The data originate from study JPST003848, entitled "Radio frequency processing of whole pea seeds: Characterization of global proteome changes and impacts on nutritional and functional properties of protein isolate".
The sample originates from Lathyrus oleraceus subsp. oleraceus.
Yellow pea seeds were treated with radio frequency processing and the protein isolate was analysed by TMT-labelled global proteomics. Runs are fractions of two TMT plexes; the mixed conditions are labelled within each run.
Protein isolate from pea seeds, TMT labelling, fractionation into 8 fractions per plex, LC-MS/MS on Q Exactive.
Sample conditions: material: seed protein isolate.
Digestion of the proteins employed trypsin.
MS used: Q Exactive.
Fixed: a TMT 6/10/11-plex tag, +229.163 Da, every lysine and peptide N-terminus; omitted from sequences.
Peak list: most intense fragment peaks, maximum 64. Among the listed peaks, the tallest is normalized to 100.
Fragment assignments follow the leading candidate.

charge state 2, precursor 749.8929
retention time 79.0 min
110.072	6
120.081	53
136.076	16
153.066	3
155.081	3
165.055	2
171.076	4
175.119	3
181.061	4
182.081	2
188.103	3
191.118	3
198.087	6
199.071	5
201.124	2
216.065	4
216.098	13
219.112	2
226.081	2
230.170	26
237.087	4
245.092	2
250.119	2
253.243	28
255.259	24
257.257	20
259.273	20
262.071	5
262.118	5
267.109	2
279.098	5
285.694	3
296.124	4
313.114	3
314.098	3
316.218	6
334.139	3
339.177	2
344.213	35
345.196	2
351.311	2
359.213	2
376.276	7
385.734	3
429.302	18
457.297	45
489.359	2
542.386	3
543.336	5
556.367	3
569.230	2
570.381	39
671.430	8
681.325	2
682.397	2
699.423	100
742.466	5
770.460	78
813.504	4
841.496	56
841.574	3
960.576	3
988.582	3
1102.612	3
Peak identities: 182.081 [y1 +Y], 296.124 [y2 +N], 344.213 [b1 +N], 457.297 [b2 +I], 570.381 [b3 +L], 699.423 [b4 +E], 770.460 [b5 +A], 841.496 [b6 +A], 1102.612 [b8 +FN], 279.098 [y2-NH3], 682.397 [b4-NH3], 316.218 [a1], 429.302 [a2], 542.386 [a3], 671.430 [a4], 742.466 [a5], 813.504 [a6], 188.103 [internal NT-CO], 191.118 [internal AF-CO], 198.087 [internal NT-H2O], 216.098 [internal NT], 219.112 [internal AF], 262.118 [internal FN], 120.081 [immonium F], 136.076 [immonium Y], 230.170 [intact tag]
Likeliest peptide: NILEAAFNTNY, probability 0.99
Molecular formula: C65[13C]4H104N15[15N]O21; Calculated mass: 1497.7666 Da